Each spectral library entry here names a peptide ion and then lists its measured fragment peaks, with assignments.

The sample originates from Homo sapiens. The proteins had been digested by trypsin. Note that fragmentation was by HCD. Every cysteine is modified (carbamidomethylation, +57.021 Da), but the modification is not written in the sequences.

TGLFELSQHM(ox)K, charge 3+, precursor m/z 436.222
[
113.072; 11
120.081; 91 [imm F]
129.103; 20 [y1-H2O+]
130.087; 8 [y1-NH3+]
131.082; 64 [a2+]
143.118; 63 [internal GL-CO]
147.113; 18 [y1+]
159.077; 95 [b2+]
171.113; 52 [internal GL]
186.092; 12
187.144; 8
197.129; 13
203.121; 9
210.951; 9
215.139; 17
227.140; 21
233.165; 63 [internal LF-CO]
249.124; 64
254.151; 20 [b3-H2O+]
261.161; 38 [internal LF]
263.138; 14
270.182; 9
272.161; 39 [b3+]
273.161; 12
277.119; 100 [y2-NH3+]
294.149; 53 [y2+]
318.181; 9 [internal GLF]
367.208; 13 [y3-CH4SO+]
380.195; 9 [y6++]
389.240; 10
390.203; 30 [internal LFE]
419.228; 8 [b4+]
431.208; 37 [y3+]
444.716; 8 [y7++]
447.224; 9 [internal GLFE]
486.251; 17 [y8-CH4SO++]
502.325; 16
518.253; 56 [y8++]
542.241; 10 [y4-NH3+]
548.274; 11 [b5+]
559.265; 14 [y4+]
571.302; 10 [y10-CH4SO++]
574.794; 25 [y9++]
582.302; 39 [y5-CH4SO+]
601.394; 27
603.305; 32 [y10++]
617.351; 7
641.210; 8
646.300; 79 [y5+]
648.295; 8
659.412; 19
673.406; 12
695.387; 44 [y6-CH4SO+]
700.463; 71
730.438; 17
741.373; 8 [y6-H2O+]
742.357; 13 [y6-NH3+]
759.384; 71 [y6+]
760.377; 24
771.499; 26
824.427; 22 [y7-CH4SO+]
870.409; 9 [y7-H2O+]
888.428; 33 [y7+]
1035.494; 9 [y8+]
]
Chance of being right: 0.99

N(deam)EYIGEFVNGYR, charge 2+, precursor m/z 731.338
[
111.001; 2
113.220; 5
120.081; 6 [imm F]
122.082; 3
129.102; 5
136.076; 52 [imm Y]
175.119; 19 [y1+]
178.396; 4
185.789; 3
198.435; 3
199.071; 8
201.126; 4
217.081; 22 [a2+]
225.617; 4
228.049; 4 [b2-NH3+]
245.077; 78 [b2+]
246.564; 4
249.160; 34 [internal YI-CO]
277.154; 4 [internal YI]
284.009; 19
313.024; 27
321.682; 4
329.001; 6
350.982; 9
362.134; 7
363.119; 25
380.142; 5 [a3+]
403.134; 11
408.139; 30 [b3+]
446.474; 4
477.244; 28
492.219; 7 [y4-NH3+]
509.244; 8 [y4+]
576.311; 18
608.320; 10 [y5+]
689.397; 9
755.383; 25 [y6+]
788.467; 23
885.438; 7
941.447; 100 [y8+]
1054.524; 33 [y9+]
1440.832; 6
]
Chance of being right: 0.99

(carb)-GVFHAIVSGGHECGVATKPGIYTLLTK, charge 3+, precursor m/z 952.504
[
120.081; 19 [imm F]
129.102; 34 [y1-H2O+]
147.113; 17 [y1+]
172.108; 14 [a2+]
175.119; 10
200.103; 33 [b2+]
209.104; 15 [internal HA]
226.119; 10
230.150; 11 [y2-H2O+]
240.134; 16
248.160; 44 [y2+]
257.140; 11 [internal FH-CO]
258.144; 11
285.135; 20 [internal FH]
347.170; 13 [b3+]
356.171; 10 [internal FHA]
361.244; 22 [y3+]
371.229; 13 [internal AIVS]
413.229; 10
456.236; 23 [b9++]
474.329; 20 [y4+]
484.231; 71 [b4+]
512.262; 14
532.278; 15 [internal PGIYT]
539.281; 19
553.279; 13 [b11++]
555.267; 63 [b5+]
575.379; 14 [y5+]
617.803; 15 [b12++]
625.346; 10
627.349; 13
645.360; 12 [internal PGIYTL]
668.350; 37 [b6+]
698.319; 10
726.327; 35 [b14++]
738.439; 15 [y6+]
758.441; 10
761.865; 17
767.420; 21 [b7+]
775.861; 16 [b15++]
784.303; 11
811.375; 10 [b16++]
837.111; 15 [y24+++]
852.891; 10 [b17-H2O++]
861.905; 10 [b17++]
938.164; 15
954.405; 10
973.505; 10
987.587; 13 [y9-H2O+]
1002.024; 10
1005.597; 100 [y9+]
1045.046; 22 [y20++]
1052.523; 16
1055.969; 13
1094.575; 28 [y21++]
1133.699; 19 [y10+]
1151.122; 26 [y22++]
1157.593; 12
1186.634; 39 [y23++]
1234.743; 20 [y11+]
1255.165; 18 [y24++]
1305.780; 33 [y12+]
1461.864; 22 [y14+]
1621.908; 14 [y15+]
]
Chance of being right: 0.99